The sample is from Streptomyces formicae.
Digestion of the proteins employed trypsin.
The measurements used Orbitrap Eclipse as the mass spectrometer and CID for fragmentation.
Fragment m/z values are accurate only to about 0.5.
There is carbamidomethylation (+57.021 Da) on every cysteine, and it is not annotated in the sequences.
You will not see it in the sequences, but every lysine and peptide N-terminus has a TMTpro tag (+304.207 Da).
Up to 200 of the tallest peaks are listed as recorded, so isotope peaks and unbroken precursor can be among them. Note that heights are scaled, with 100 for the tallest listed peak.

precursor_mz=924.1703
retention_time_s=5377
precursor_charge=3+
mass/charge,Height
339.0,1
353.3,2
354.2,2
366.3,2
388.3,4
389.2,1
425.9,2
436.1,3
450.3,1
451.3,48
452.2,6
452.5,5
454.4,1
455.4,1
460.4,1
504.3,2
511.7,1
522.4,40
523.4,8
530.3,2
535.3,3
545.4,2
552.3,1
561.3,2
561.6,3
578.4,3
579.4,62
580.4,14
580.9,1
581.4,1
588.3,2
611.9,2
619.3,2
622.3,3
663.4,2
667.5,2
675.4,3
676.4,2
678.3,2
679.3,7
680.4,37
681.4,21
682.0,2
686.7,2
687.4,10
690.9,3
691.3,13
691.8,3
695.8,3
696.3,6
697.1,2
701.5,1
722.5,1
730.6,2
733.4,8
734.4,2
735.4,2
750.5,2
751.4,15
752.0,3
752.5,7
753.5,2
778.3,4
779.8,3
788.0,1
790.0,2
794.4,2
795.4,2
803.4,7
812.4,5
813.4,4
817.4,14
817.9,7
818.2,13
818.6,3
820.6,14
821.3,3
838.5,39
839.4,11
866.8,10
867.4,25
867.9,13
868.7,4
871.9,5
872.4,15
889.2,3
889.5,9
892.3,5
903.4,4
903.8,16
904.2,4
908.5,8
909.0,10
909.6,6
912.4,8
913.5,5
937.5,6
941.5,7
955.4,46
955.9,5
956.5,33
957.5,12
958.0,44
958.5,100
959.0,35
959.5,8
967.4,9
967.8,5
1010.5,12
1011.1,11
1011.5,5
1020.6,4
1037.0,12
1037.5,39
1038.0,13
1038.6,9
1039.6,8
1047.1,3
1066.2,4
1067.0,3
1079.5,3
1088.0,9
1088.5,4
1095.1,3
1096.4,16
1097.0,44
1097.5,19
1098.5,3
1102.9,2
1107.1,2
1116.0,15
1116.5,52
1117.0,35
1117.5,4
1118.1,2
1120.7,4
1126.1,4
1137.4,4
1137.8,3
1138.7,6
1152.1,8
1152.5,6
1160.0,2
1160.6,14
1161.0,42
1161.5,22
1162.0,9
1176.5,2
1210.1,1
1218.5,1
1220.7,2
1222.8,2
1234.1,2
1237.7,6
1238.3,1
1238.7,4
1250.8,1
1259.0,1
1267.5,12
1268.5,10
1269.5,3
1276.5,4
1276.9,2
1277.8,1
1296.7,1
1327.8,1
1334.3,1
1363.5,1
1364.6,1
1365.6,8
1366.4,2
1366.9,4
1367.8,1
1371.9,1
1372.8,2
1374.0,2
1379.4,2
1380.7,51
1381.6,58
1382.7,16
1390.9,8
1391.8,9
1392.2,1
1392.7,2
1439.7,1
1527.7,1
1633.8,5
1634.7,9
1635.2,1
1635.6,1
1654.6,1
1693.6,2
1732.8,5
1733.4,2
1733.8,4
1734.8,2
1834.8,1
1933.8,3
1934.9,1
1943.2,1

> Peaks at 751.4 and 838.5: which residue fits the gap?
They sit 87.1 apart, and that matches serine (S) (residue mass 87.0).

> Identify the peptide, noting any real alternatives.
DCFDIPSQLPGVVTVSATGAK 99%

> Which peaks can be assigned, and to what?
- 451.3: y1
- 452.2: y1 iso1
- 522.4: y2
- 523.4: y2 iso1
- 579.4: y3
- 680.4: y4
- 681.4: y4 iso1
- 687.4: y12-NH3++ or y12-H2O++
- 695.8: y12++
- 733.4: y5-H2O
- 751.4: y5
- 817.4: b12++
- 820.6: y6-H2O
- 838.5: y6
- 839.4: y6 iso1
- 867.4: b13++
- 955.4: b5
- 958.0: b15-H2O++
- 967.4: b15++
- 1010.5: b16++
- 1020.6: y8-H2O
- 1037.0: b17-H2O++
- 1038.6: y8
- 1097.0: b18++
- 1116.0: b19-H2O++
- 1137.8: y9
- 1161.0: b20++
- 1267.5: b8
- 1268.5: b8 iso1
- 1380.7: b9
- 1390.9: y12
- 1633.8: b12
- 1732.8: b13

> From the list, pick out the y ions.
y1, y2, y3, y4, y5, y6, y8, y9 and y12.

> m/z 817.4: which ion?
You are looking at b12++ at m/z 817.4, which corresponds to the first 12 residues (DCFDIPSQLPGV), charge 2+.

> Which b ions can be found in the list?
b5, b8, b9, b12, b13, b15, b16, b18 and b20.